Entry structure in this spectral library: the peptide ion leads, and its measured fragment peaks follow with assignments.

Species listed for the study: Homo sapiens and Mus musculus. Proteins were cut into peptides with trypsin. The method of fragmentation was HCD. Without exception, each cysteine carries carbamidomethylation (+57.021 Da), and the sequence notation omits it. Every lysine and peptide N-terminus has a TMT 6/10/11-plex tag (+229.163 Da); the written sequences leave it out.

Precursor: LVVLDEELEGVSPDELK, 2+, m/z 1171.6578
[173.149, 4]
[176.159, 6]
[188.159, 5]
[230.170, 99] tag ion
[315.259, 34] a1
[342.130, 6] int(PDE)
[343.254, 87] b1
[359.212, 6]
[374.120, 4] int(DEE)
[376.275, 55] y1
[402.255, 4]
[414.328, 16] a2
[429.161, 4] int(SPDE)
[430.250, 7]
[441.329, 4]
[442.322, 100] b2
[487.203, 4] int(LDEE)
[489.359, 30] y2
[513.397, 11] a3
[541.391, 76] b3
[586.367, 5]
[600.394, 9] y3-H2O
[618.402, 46] y3
[654.475, 26] b4
[733.431, 5] y4
[769.502, 57] b5
[830.481, 53] y5
[870.548, 4] a6
[898.543, 21] b6
[917.511, 44] y6
[957.525, 5]
[999.590, 6] a7
[1016.587, 5] y7
[1017.577, 4]
[1027.587, 31] b7
[1073.599, 26] y8
[1097.669, 9]
[1140.670, 12] b8
[1141.675, 15] b8 isotope
[1163.151, 10] precursor-NH3(2+)
[1185.640, 4]
[1202.644, 8] y9
[1203.647, 10] y9 isotope
[1269.710, 16] b9
[1270.713, 17] b9 isotope
[1315.730, 7] y10
[1316.733, 9] y10 isotope
[1326.733, 14] b10
[1327.732, 18] b10 isotope
[1398.807, 4]
[1406.801, 8]
[1425.795, 7] b11
[1426.798, 13]
[1445.774, 5]
[1495.822, 4]
[1512.820, 4]
[1513.840, 6]
[1573.813, 5] y12
[1574.811, 10]
[1688.828, 4] y13
[1689.845, 8]
[1725.921, 3]
[1802.927, 8]
[1901.970, 6]
ID confidence: very high, 99%

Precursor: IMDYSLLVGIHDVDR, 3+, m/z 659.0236
[110.071, 18] immonium H
[136.075, 17] immonium Y
[143.118, 4]
[158.092, 3] y1-NH3
[175.119, 53] y1
[185.165, 6] int(LV-CO)
[213.160, 3] int(LV)
[230.170, 16] tag ion
[233.092, 3]
[253.093, 16] int(HD)
[270.182, 4] int(LVG)
[273.120, 4] y2-NH3
[290.150, 4]
[308.172, 7] int(GIH)
[315.259, 6] a1
[321.154, 45] y5(2+)
[343.255, 14] b1
[352.162, 4] int(HDV)
[377.695, 4] y6(2+)
[389.215, 41] y3
[406.207, 13] y7(2+)
[411.207, 11]
[420.214, 6]
[423.199, 10] int(GIHD)
[455.741, 10] y8(2+)
[467.190, 8] int(HDVD)
[467.750, 4]
[474.296, 12] b2
[485.204, 2]
[487.217, 3] y4-NH3
[504.242, 38] y4
[522.268, 9]
[531.337, 2]
[581.272, 4]
[589.322, 73] b3
[624.276, 6] y5-NH3
[631.396, 2]
[637.298, 5]
[641.301, 43] y5
[715.364, 3]
[724.389, 3] a4
[736.368, 3] y6-H2O
[745.432, 3]
[752.385, 39] b4
[794.390, 4]
[795.406, 3]
[811.407, 97] y7
[821.407, 52] b5-H2O
[839.417, 100] b5
[893.455, 3] y8-NH3
[906.501, 3]
[910.474, 54] y8
[924.506, 13] a6
[934.491, 19] b6-H2O
[952.501, 63] b6
[1023.557, 19] y9
[1037.588, 2] a7
[1065.585, 20] b7
[1066.588, 22] b7 isotope
[1136.640, 3] y10
[1137.643, 3] y10 isotope
[1164.649, 4] b8
[1221.676, 5] b9
[1222.680, 7] b9 isotope
ID confidence: very high, 99%

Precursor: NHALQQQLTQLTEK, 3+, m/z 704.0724
[110.071, 9] immonium H
[197.128, 8]
[214.155, 8] int(LQ-CO)
[230.113, 15] int(TQ)
[230.170, 89] tag ion
[239.114, 9]
[240.097, 21]
[241.139, 22] b2(2+)
[242.149, 10] int(LQ)
[257.124, 20] int(QQ)
[276.658, 49] b3(2+)
[325.187, 13]
[326.702, 8]
[333.200, 27] b4(2+)
[341.713, 12]
[344.213, 18] b1
[368.156, 8]
[376.275, 89] y1
[377.237, 14]
[383.233, 16]
[397.230, 62] b5(2+)
[405.742, 28]
[447.261, 11]
[448.274, 10]
[452.746, 12] b6-NH3(2+)
[453.271, 11]
[461.259, 79] b6(2+)
[469.772, 41]
[481.271, 52] b2
[489.359, 8]
[505.318, 47] y2
[511.290, 12]
[515.339, 13]
[516.775, 23] b7-NH3(2+)
[524.313, 10] a3
[525.288, 65] b7(2+)
[552.309, 79] b3
[561.356, 10]
[576.334, 9]
[581.830, 13] b8(2+)
[606.365, 100] y3
[614.835, 10]
[623.348, 14] b9-H2O(2+)
[652.396, 9]
[659.465, 18]
[665.393, 72] b4
[682.419, 7]
[695.412, 7]
[708.422, 9]
[719.449, 54] y4
[748.383, 18]
[765.459, 9] a5
[793.450, 45] b5
[830.481, 19] y5-NH3
[831.501, 10]
[847.506, 22] y5
[921.509, 21] b6
[948.554, 36] y6
[1049.568, 10] b7
[1061.638, 11] y7
[1248.712, 8]
[1249.708, 16]
[1251.721, 10]
[1252.718, 13]
ID confidence: very high, 99%

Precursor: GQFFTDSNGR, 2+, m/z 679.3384
[112.087, 5] immonium R-NH3
[120.081, 12] immonium F
[158.092, 15] y1-NH3
[172.108, 3]
[175.119, 20] y1
[183.055, 7]
[186.152, 3]
[188.159, 6]
[202.082, 3] int(SN)
[215.113, 9] y2-NH3
[217.082, 3] int(TD)
[230.170, 41] tag ion
[231.112, 3]
[232.140, 7] y2
[259.104, 3] int(SNG)
[259.196, 7] a1
[287.191, 19] b1
[304.218, 4]
[312.130, 6]
[329.156, 10] y3-NH3
[346.184, 5] y3
[381.150, 2]
[387.194, 3]
[387.255, 16] a2
[396.714, 2]
[398.177, 3]
[399.162, 5]
[405.721, 3]
[415.203, 3] y4-H2O
[415.250, 34] b2
[416.189, 6] y4-NH3
[433.214, 100] y4
[447.255, 3]
[488.218, 3]
[502.210, 3]
[531.216, 4] y5-NH3
[534.322, 17] a3
[548.241, 6] y5
[562.317, 40] b3
[629.302, 8]
[649.287, 7] y6
[657.325, 6]
[670.333, 9] precursor-H2O(2+)
[670.825, 10] precursor-NH3(2+)
[681.390, 11] a4
[709.384, 22] b4
[766.417, 3]
[782.435, 3] a5
[790.382, 5]
[796.354, 9] y7
[810.431, 8] b5
[853.473, 3]
[908.433, 2] b6-NH3
[925.456, 39] b6
[943.425, 11] y8
[1012.487, 6] b7
[1021.423, 3]
[1071.486, 3] y9
[1126.527, 3] b8
[1128.498, 9]
[1182.521, 5]
[1183.525, 9]
[1199.537, 13]
[1200.539, 35]
ID confidence: very high, 99%